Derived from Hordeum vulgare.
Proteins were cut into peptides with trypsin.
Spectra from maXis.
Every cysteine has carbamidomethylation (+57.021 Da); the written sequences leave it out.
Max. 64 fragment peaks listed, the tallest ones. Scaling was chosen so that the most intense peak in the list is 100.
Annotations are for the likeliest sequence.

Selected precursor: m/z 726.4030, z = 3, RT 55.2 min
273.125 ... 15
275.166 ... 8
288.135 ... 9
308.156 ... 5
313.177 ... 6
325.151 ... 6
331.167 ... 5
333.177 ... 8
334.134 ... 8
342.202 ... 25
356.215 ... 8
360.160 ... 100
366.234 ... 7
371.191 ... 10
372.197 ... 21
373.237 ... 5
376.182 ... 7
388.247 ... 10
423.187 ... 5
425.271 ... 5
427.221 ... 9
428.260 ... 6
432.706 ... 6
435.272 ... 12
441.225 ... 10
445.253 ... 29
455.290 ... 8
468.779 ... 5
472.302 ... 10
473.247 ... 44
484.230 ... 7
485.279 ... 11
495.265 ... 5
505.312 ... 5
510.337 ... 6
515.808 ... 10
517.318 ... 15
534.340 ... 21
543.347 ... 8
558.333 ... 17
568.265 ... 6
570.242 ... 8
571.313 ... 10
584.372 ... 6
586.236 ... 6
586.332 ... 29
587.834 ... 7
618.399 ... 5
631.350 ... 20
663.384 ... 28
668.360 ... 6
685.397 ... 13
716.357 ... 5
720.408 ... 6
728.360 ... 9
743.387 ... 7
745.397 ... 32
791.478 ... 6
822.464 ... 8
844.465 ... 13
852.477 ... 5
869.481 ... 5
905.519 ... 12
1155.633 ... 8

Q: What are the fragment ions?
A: 435.272 (y3) | 534.340 (y4) | 663.384 (y5) | 791.478 (y6) | 905.519 (y7) | 1155.633 (y9) | 360.160 (b3) | 473.247 (b4) | 586.332 (b5) | 685.397 (b6) | 822.464 (b7) | 517.318 (y4-NH3) | 844.465 (y14-NH3++) | 558.333 (a5) | 720.408 (prec-H2O+++) | 342.202 (internal DLI)

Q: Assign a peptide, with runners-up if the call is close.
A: LMDLIVHSLYSNKEVFLR 99%

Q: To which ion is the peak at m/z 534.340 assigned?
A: The ion y4 gives the peak at m/z 534.340; it corresponds to the last 4 residues (VFLR), charge 1+.

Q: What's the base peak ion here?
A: The peak at m/z 360.160 is the ion b3, which here means the first 3 residues (LMD), charge 1+.

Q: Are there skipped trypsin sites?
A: Yes, 1; the enzyme did not cut after K13.

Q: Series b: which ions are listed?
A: b3, b4, b5, b6 and b7.